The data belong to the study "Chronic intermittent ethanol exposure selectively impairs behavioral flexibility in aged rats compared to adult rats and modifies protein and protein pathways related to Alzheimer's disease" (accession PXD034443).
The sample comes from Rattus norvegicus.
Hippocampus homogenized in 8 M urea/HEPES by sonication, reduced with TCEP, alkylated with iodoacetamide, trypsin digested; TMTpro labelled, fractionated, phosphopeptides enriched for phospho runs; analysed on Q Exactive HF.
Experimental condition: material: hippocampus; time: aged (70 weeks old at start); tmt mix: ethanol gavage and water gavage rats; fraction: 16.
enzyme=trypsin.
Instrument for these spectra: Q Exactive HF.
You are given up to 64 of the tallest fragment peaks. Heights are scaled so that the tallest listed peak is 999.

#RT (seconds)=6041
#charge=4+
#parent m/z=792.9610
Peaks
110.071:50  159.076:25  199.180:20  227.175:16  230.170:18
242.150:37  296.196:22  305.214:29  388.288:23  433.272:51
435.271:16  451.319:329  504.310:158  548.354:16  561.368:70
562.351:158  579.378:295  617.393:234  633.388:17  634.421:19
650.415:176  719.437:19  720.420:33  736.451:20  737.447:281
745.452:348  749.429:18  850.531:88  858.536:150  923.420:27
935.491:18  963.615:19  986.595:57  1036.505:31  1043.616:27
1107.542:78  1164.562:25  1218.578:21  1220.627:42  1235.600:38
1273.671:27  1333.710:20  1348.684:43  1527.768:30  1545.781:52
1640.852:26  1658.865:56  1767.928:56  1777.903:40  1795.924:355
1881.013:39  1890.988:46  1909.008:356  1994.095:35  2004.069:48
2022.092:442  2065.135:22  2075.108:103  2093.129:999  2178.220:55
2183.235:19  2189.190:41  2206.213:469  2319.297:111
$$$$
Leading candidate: [TMTpro]-QALQLQGDDANSLHLLALLLSAQK[TMTpro]
Chance of being right: 99%
Mods: a TMTpro tag on the N-terminus and a TMTpro tag on K24
Molecular formula: C128[13C]14H240N34[15N]4O42
Cleavages seen: 20 of 23
Species: Rattus norvegicus
Annotated peaks: {"110.071": "immonium H", "159.076": "internal-SA", "199.180": "internal-LL-CO", "227.175": "internal-LL", "242.150": "internal-LQ", "305.214": "whole tag", "433.272": "b1", "435.271": "internal-HLLA", "451.319": "y1", "504.310": "b2", "561.368": "y2-H2O", "562.351": "y2-NH3", "579.378": "y2", "617.393": "b3", "633.388": "y3-NH3", "650.415": "y3", "719.437": "y4-H2O", "720.420": "y4-NH3", "737.447": "y4", "745.452": "b4", "850.531": "y5", "858.536": "b5", "963.615": "y6", "986.595": "b6", "1043.616": "b7", "1273.671": "b9", "1527.768": "b12-H2O", "1545.781": "b12", "1640.852": "b13-H2O", "1658.865": "b13", "1767.928": "a14", "1777.903": "b14-H2O", "1795.924": "b14", "1881.013": "a15", "1890.988": "b15-H2O", "1909.008": "b15", "1994.095": "a16", "2004.069": "b16-H2O", "2022.092": "b16", "2065.135": "a17", "2075.108": "b17-H2O", "2093.129": "b17", "2178.220": "a18", "2183.235": "y18", "2189.190": "b18-NH3", "2206.213": "b18", "2319.297": "b19"}